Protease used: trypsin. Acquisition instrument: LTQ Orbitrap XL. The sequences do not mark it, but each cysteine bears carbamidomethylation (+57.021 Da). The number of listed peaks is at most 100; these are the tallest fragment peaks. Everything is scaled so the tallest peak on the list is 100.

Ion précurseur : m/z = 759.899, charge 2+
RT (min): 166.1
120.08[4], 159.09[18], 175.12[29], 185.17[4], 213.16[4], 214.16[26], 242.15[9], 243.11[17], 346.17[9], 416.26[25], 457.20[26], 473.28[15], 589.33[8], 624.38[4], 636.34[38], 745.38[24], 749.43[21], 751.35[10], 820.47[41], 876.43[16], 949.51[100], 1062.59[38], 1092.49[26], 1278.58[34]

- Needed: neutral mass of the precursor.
  With 1.00728 as the proton mass, (m/z − 1.00728) × 2 = 1517.783 Da.

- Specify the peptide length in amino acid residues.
  The peptide is 13 residues long.

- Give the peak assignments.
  {"175.12": "y1 +R", "473.28": "y4 +AQV", "636.34": "y5 +Y", "749.43": "y6 +L", "820.47": "y7 +A", "949.51": "y8 +E", "1062.59": "y9 +I", "457.20": "b4", "214.16": "int QI-CO", "242.15": "int QI", "243.11": "int NQ"}

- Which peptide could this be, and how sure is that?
  VDNQIEALYAQVR
Confidence: almost certain

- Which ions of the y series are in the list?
  y1, y4, y5, y6, y7, y8 and y9.

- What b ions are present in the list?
  b4.